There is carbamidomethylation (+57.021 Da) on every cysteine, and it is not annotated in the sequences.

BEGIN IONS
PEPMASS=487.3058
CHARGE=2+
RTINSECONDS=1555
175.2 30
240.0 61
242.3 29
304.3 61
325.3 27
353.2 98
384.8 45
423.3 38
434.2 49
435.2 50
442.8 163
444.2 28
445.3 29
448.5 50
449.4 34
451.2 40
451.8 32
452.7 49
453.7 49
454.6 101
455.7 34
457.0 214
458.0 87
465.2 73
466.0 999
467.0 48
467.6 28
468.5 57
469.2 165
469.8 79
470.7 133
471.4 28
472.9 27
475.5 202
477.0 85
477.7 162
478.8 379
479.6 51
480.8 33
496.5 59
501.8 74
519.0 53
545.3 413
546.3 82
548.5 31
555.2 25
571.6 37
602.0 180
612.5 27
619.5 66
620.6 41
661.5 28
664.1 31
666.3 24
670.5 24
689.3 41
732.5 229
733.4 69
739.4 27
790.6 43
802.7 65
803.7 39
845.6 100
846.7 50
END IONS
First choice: KIIAEKTK[+43.0058] [outside chance, 25%]; KIIAEK[+43.0058]TK [outside chance, 10%]
The peaks do not settle the modification site.
Precursor neutral mass: 972.597 Da
Annotation (top candidate): b2 (242.3), p-H2O^2 (478.8), y4 (548.5), y5 (619.5), y6 (732.5), y6 13C (733.4), y7 (845.6), y7 13C (846.7)

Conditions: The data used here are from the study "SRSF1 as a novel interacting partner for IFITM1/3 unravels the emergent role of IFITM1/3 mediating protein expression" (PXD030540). Organism of origin: Homo sapiens. Cleaved with trypsin. Fragment spectra were generated by CID and measured on LTQ Orbitrap Elite. Fragments were measured at unit resolution, so match them within 0.5 m/z.